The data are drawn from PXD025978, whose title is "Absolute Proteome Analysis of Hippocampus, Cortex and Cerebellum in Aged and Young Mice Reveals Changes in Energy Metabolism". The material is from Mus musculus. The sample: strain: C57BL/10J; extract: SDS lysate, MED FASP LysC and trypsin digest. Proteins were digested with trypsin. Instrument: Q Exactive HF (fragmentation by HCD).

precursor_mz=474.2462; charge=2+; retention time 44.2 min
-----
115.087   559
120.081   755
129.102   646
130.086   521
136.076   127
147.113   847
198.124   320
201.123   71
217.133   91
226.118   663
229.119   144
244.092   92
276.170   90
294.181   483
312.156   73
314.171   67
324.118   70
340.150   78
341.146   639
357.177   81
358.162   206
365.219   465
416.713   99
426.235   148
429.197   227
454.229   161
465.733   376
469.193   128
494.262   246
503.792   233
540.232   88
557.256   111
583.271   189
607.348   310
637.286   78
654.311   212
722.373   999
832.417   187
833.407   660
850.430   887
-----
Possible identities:
#1 PQDIEAFK 99%
Mods: none
Molecular formula: C43H66N10O14
Theoretical neutral mass: 946.4760 Da
Precursor error: +2.0 ppm
Intensity explained: 89%
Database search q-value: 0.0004
Taxon: Mus musculus
Observed mass: 946.478 Da
Annotated peaks:
-----
115.087   559 = unknown
120.081   755 = immonium F
129.102   646 = y1-H2O
130.086   521 = y1-NH3
136.076   127 = unknown
147.113   847 = y1
198.124   320 = a2
201.123   71 = int(DI-CO)
217.133   91 = unknown
226.118   663 = b2
229.119   144 = int(DI)
244.092   92 = int(QD)
276.170   90 = y2-H2O
294.181   483 = y2
312.156   73 = unknown
314.171   67 = int(IEA)
324.118   70 = b3-NH3
340.150   78 = int(DIE-H2O)
341.146   639 = b3
357.177   81 = int(QDI)
358.162   206 = int(DIE)
365.219   465 = y3
416.713   99 = y7-H2O++
426.235   148 = a4
429.197   227 = int(DIEA)
454.229   161 = b4
465.733   376 = precursor-NH3++
469.193   128 = unknown
494.262   246 = y4
503.792   233 = unknown
540.232   88 = unknown
557.256   111 = unknown
583.271   189 = b5
607.348   310 = y5
637.286   78 = b6-NH3
654.311   212 = b6
722.373   999 = y6
832.417   187 = y7-H2O
833.407   660 = y7-NH3
850.430   887 = y7
-----